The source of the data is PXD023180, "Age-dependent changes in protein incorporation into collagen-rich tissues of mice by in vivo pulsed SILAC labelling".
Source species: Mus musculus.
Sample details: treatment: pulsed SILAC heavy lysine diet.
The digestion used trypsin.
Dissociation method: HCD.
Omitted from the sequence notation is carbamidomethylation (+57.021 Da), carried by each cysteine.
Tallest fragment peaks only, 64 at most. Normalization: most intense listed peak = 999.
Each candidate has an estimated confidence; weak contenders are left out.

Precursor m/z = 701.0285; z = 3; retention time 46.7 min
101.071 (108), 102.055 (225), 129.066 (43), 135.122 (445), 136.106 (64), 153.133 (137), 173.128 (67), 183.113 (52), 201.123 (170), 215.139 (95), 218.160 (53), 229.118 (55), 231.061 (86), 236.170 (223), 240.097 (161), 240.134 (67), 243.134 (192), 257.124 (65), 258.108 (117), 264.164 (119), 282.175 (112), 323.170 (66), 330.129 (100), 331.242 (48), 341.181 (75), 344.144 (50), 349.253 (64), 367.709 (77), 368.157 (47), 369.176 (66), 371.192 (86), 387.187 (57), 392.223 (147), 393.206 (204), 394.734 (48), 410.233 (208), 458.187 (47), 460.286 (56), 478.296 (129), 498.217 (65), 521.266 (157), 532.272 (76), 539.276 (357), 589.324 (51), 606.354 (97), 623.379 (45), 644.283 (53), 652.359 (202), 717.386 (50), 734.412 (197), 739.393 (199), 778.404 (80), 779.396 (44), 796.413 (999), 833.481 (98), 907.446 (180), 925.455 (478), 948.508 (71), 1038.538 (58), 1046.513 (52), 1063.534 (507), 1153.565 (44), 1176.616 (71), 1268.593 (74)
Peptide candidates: {"TK[+6.0201]LEQQVDDLEGSLEQEK[+6.0201]": "near certain, 99%"}
Modified residues: a heavy SILAC label on K2 and a heavy SILAC label on K18; Molecular formula: C75[13C]12H145N23O36; Calculated mass: 2100.0625 Da; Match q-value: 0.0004
Interpreted peaks: y1 153.13, y2 282.18, y3 410.23, y4 539.28, y5 652.36, y6 739.39, y7 796.41, y8 925.46, y9 1038.54, y10 1153.57, y11 1268.59, b2 236.17, b3 349.25, b4 478.30, b5 606.35, b6 734.41, b6++ 367.71, b7 833.48, b8 948.51, b9 1063.53, b9++ 532.27, b10 1176.62, y1-H2O 135.12, y1-NH3 136.11, y2-H2O 264.16, y3-H2O 392.22, y3-NH3 393.21, y4-H2O 521.27, y7-H2O 778.40, y8-H2O 907.45, b2-H2O 218.16, b3-H2O 331.24, b4-H2O 460.29, b5-NH3 589.32, b6-NH3 717.39, b9-NH3 1046.51, internal-SL-CO 173.13, internal-SL-H2O 183.11, internal-SL 201.12, internal-LE-CO 215.14, internal-DL 229.12, internal-DD 231.06, internal-EQ-H2O 240.10, internal-LE 243.13, internal-QQ 257.12, internal-EQ 258.11, internal-VDD 330.13, internal-DDL 344.14, internal-LEQ 371.19, internal-LEGS 387.19, internal-QVDD 458.19, imm(Q) 101.07, imm(E) 102.06